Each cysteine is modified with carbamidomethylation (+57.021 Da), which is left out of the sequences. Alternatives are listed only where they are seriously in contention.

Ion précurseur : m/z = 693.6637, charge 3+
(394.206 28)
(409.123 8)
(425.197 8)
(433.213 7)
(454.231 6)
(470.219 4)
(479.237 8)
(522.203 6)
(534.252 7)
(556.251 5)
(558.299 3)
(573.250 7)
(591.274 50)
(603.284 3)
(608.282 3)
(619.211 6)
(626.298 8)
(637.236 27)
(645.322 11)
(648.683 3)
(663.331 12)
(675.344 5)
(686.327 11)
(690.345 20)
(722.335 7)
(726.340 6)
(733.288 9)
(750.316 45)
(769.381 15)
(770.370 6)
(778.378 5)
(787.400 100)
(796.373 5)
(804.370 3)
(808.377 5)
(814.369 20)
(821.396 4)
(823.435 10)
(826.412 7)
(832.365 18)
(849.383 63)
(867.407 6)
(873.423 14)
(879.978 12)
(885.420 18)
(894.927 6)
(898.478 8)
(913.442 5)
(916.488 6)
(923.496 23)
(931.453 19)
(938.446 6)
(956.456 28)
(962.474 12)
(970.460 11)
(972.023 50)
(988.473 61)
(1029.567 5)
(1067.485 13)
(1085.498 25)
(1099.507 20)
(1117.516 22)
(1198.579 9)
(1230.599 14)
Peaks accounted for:
| m/z | ion |
|---|---|
| 534.252 | y5 |
| 591.274 | y6 |
| 690.345 | y7 |
| 787.400 | y8 |
| 394.206 | y8++ |
| 931.453 | y10 |
| 988.473 | y11 |
| 1117.516 | y12 |
| 1230.599 | y13 |
| 409.123 | b3 |
| 522.203 | b4 |
| 637.236 | b5 |
| 750.316 | b6 |
| 849.383 | b7 |
| 962.474 | b8 |
| 769.381 | y8-H2O |
| 770.370 | y8-NH3 |
| 913.442 | y10-H2O |
| 970.460 | y11-H2O |
| 1099.507 | y12-H2O |
| 733.288 | b6-NH3 |
| 832.365 | b7-NH3 |
| 898.478 | b8-CH4SO |
| 821.396 | a7 |
ID: M[+15.9949]NM[+15.9949]LDLVLEGGSPVGTDNGK
How sure: 99%
Theoretical neutral mass: 2077.9660 Da
Precursor mass error: +1.6 ppm
Matched intensity: 59%
Order not shown by the fragments: M1-M3, G11-S12, T16-K20

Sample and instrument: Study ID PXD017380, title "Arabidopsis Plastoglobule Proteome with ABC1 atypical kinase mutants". Sample from Arabidopsis thaliana. Sample details: strain: Col-0; time: 2.5 weeks growth; medium: soil, 16 hour photoperiod. The proteins underwent trypsin digestion. Acquisition was done on Q Exactive.